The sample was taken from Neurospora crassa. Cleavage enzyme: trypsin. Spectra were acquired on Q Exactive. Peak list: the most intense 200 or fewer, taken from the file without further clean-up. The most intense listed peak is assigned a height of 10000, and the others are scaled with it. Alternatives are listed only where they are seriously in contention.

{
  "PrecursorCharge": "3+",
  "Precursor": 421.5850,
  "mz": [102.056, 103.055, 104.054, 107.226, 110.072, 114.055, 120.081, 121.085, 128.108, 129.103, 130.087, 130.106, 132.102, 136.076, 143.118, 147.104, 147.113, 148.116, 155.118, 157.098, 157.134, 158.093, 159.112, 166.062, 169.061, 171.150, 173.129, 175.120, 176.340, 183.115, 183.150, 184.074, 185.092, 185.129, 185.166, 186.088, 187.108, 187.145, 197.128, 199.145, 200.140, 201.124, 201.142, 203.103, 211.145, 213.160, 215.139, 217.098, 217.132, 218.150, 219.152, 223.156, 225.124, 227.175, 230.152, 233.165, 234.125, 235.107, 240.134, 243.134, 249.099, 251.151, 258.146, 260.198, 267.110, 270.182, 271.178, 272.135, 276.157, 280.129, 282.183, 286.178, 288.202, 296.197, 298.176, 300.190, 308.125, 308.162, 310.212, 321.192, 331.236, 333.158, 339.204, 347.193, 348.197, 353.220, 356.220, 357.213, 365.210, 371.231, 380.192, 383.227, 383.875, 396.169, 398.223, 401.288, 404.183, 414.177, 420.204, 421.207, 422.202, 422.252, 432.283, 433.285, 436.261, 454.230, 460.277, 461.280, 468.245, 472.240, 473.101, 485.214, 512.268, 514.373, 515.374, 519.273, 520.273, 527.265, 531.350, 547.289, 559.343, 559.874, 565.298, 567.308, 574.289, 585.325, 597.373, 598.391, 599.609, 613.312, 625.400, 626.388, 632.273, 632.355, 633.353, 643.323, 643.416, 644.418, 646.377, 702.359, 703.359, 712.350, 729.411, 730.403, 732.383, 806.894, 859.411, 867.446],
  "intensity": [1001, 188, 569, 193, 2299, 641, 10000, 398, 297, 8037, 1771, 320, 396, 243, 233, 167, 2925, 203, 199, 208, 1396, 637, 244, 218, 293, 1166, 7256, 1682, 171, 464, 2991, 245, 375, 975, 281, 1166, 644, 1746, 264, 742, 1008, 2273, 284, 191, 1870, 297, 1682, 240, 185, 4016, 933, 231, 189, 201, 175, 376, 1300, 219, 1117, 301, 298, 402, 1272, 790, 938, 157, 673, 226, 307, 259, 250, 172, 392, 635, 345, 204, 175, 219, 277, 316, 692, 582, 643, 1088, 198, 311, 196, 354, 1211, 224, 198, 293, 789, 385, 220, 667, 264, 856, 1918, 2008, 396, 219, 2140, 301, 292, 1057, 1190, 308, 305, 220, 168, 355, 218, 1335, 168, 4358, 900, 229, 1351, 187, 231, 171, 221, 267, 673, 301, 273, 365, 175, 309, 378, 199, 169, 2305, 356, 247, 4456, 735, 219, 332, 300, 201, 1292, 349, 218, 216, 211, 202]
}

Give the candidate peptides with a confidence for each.
#1 EKVDLFVTIAK (99%)

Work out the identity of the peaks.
{"102.06": "a1", "120.08": "imm F", "121.09": "imm F 13C", "129.10": "y1-18", "130.09": "y1-17", "130.11": "y1-18 13C", "147.11": "y1", "148.12": "y1 13C", "200.14": "y2-18", "201.12": "y2-17", "201.14": "y2-18 13C", "218.15": "y2", "219.15": "y2 13C", "230.15": "a2", "240.13": "b2-18", "258.15": "b2", "286.18": "int TIA", "331.24": "y3", "339.20": "b3-18", "357.21": "b3", "432.28": "y4", "433.29": "y4 13C", "454.23": "b4-18", "461.28": "int LFVT", "472.24": "b4", "531.35": "y5", "567.31": "b5-18", "585.33": "b5"}

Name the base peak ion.
Peak at m/z 120.081, assigned imm F: the immonium ion of phenylalanine.

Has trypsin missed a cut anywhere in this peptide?
1, on the C-terminal side of K2.

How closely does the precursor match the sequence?
The theoretical value, m/z 421.5833, yields a relative error of +3.9 ppm.